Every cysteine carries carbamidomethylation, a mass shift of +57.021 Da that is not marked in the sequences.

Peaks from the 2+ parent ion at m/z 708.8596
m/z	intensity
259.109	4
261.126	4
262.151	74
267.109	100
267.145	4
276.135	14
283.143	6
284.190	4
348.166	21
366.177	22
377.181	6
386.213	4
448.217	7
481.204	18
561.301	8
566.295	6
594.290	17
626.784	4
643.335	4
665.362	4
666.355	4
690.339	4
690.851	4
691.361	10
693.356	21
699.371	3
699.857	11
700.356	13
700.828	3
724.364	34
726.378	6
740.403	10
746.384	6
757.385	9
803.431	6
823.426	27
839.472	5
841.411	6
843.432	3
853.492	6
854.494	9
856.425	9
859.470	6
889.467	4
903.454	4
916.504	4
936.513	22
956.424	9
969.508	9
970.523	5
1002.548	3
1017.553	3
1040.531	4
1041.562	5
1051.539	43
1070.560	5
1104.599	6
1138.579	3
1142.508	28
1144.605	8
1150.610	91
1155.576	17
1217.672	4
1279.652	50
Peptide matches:
1. HEVDLVYLADSR, 0.99
Error: +0.1 ppm | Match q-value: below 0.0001 | Protein match: PCI domain-containing protein (BHS09_08030, A0AAE6FXT8) | Residues: 112-123 | Species: Myxococcus xanthus | Observed mass: 1415.705 Da | Residues whose order the peaks leave open: S11-R12
Marked peaks: {"262.15": "y2", "267.11": "b2", "348.17": "b3-H2O", "366.18": "b3", "377.18": "y3", "448.22": "y4", "481.20": "b4", "561.30": "y5", "566.30": "a5", "594.29": "b5", "665.36": "a6", "693.36": "b6", "699.86": "parent-H2O 2+", "700.36": "parent-NH3 2+", "724.36": "y6", "823.43": "y7", "856.43": "b7", "936.51": "y8", "969.51": "b8", "1040.53": "b9", "1051.54": "y9", "1150.61": "y10", "1155.58": "b10", "1279.65": "y11"}

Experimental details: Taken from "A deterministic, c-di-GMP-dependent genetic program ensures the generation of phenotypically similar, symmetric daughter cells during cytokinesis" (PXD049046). This one is from Myxococcus xanthus. Experimental condition: material: cells; treatment: biotin 100 µM and cephalexin 35 µg/ml; time: 4 h; medium: 1% CTT liquid medium; extract: streptavidin enrichment of biotinylated proteins, on-bead tryptic digest. Digestion protease: trypsin. Spectra were recorded on Orbitrap Exploris 480 using HCD fragmentation.